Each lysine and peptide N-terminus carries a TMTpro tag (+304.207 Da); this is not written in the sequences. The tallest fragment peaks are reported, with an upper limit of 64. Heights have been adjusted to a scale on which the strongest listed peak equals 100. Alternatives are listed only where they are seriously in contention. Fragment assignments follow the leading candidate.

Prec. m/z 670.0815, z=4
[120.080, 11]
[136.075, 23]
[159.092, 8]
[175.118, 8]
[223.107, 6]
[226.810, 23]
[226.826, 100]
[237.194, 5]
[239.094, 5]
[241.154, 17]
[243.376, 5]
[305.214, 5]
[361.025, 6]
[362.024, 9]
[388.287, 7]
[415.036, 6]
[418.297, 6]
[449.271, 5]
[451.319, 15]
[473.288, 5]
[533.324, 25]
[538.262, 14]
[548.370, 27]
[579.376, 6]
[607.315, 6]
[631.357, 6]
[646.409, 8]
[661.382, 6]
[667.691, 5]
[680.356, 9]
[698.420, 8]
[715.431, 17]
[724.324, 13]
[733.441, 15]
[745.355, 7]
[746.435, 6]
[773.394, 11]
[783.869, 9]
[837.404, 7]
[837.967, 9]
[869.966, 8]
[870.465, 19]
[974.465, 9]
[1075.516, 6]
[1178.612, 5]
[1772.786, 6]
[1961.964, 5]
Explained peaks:
y_1+	175.118
y_4+	538.262
y_6+	724.324
y_7+	837.404
y_8+	974.465
y_9+	1075.516
b_1+	418.297
b_2+	533.324
b_3+	646.409
b_4+	733.441
b_4-H2O+	715.431
imm(F)	120.080
imm(Y)	136.075
whole tag	305.214
Sequence: LDLSYSETFNQTHLADAYER
Estimated probability: 0.99
Modifications: only the fixed ones; Elemental formula: C112[13C]7H178N28[15N]2O40; Theoretical neutral mass: 2676.2992 Da; Precursor error: -0.9 ppm; Share of listed intensity explained: 31%; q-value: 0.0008; Neutral mass: 2676.297 Da

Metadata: Digested with trypsin. Measured on Orbitrap Fusion Lumos.